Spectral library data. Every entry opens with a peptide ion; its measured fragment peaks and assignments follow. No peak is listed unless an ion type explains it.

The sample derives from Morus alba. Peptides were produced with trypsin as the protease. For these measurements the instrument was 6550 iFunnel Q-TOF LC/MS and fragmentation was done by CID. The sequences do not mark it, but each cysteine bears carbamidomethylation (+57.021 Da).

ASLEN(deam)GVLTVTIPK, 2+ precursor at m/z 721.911
86.094 [999] [imm L/I]
129.101 [156] [y1-H2O]
244.167 [283] [y2]
254.154 [190] [b3-H2O]
357.245 [192] [y3]
401.198 [273] [b4]
458.298 [194] [y4]
658.416 [129] [y6]
686.389 [158] [y13^2]
712.903 [126] [precursor-H2O^2]
771.503 [160] [y7]
785.410 [95] [b8]
870.566 [104] [y8]
1042.611 [352] [y10]
1171.645 [140] [y11]
Match probability: 0.98